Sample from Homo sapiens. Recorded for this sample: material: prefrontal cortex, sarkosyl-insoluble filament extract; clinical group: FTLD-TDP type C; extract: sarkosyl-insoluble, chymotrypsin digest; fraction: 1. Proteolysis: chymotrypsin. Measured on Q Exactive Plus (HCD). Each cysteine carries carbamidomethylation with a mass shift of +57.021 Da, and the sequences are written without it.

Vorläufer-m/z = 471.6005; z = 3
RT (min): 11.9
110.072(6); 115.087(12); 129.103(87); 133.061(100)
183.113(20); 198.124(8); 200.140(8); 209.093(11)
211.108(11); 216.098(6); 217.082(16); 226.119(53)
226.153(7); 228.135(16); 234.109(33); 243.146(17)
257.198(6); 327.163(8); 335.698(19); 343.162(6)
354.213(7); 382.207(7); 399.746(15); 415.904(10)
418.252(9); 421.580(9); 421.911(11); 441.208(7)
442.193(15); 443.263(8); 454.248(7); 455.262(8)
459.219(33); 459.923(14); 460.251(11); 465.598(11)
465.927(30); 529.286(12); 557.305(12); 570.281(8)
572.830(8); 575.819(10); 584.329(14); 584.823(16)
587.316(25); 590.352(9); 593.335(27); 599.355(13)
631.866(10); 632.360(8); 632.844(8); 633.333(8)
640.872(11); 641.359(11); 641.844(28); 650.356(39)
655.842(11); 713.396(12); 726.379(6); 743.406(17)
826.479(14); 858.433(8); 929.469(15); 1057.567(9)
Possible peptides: {"LNKKADGVKPQTN": 0.99}
Mass error: +0.9 ppm; Explained intensity: 67%; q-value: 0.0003; Source protein: Calcium/calmodulin-dependent protein kinase type II subunit beta (CAMK2B, Q13554); Taxon: Homo sapiens; Neutral mass: 1411.780 Da; Peptide ends: one end was not made by the enzyme; Residues whose order the peaks leave open: G7-V8, P10-Q11
Matched peaks: 133.061 is y1, 198.124 is internal-PQ-28, 200.140 is a2, 211.108 is b2-17, 216.098 is y2-18, 217.082 is y2-17, 226.119 is internal-PQ, 228.135 is b2, 234.109 is y2, 243.146 is internal-NK, 257.198 is internal-KK, 335.698 is b6(2+), 343.162 is internal-ADGV, 354.213 is internal-KPQ, 441.208 is y4-18, 442.193 is y4-17, 443.263 is internal-KKAD, 455.262 is internal-KPQT, 459.219 is y4, 465.598 is precursor-18(3+), 465.927 is precursor-17(3+), 529.286 is y10(2+), 584.329 is y11-18(2+), 584.823 is y11-17(2+), 587.316 is y5, 590.352 is b11(2+), 593.335 is y11(2+), 631.866 is b12-18(2+), 632.360 is b12-17(2+), 640.872 is b12(2+), 641.844 is y12-17(2+), 650.356 is y12(2+), 726.379 is y7-17, 743.406 is y7, 826.479 is b8, 858.433 is y8, 929.469 is y9, 1057.567 is y10